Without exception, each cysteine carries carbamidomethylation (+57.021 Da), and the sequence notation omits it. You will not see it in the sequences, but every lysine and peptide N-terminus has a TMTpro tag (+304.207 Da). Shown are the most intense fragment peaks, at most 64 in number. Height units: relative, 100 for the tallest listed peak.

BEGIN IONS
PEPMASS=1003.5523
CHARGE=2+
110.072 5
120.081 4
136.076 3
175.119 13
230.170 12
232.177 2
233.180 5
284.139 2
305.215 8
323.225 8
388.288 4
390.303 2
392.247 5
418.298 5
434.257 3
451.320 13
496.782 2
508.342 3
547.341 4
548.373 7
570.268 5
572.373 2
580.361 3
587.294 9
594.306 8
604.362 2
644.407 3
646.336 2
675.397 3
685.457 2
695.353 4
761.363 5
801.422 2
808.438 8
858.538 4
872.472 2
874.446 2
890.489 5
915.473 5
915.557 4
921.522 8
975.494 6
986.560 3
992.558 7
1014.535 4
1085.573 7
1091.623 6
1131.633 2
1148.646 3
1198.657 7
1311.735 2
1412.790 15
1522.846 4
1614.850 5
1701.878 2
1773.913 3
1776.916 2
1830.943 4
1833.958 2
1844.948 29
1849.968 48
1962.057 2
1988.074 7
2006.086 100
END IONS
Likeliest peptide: SSDTILAVNTLPWER
How sure: 99%
Close rivals: -
Mods: only the fixed ones | Monoisotopic mass: 2005.0805 Da | Cleavages seen: 10 of 14 | Protein match: Alpha-mannosidase 2C1 (MAN2C1, A0A9F2WJK7) | Protein positions: 631-645 | Taxon: Python bivittatus | Observed mass: 2005.090 Da | Order taken from the database: S2-D3, T10-L11, P12-E14
What each peak is: y1 = 175.119 | cleaved tag = 305.215 | b1 = 392.247 | y4-NH3 = 570.268 | y4 = 587.294 | b3 = 594.306 | b4 = 695.353 | y6 = 801.422 | b5 = 808.438 | y7 = 915.473 | b6 = 921.522 | b7 = 992.558 | y8 = 1014.535 | y9 = 1085.573 | b8 = 1091.623 | y10 = 1198.657 | y11 = 1311.735 | y12 = 1412.790 | y14 = 1614.850 | precursor = 2006.086

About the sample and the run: This sample is of Python bivittatus origin. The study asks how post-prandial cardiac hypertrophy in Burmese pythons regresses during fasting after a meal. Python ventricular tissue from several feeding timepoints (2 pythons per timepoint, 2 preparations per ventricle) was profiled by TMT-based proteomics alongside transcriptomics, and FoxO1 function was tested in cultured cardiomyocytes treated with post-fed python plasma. Sample details: material: heart ventricle tissue; mixed: pooled feeding timepoints (TMT multiplex). Protease used: trypsin. The data come from Q Exactive HF-X. Multiply charged fragments may be listed at their singly charged m/z, since the data were charge-deconvoluted.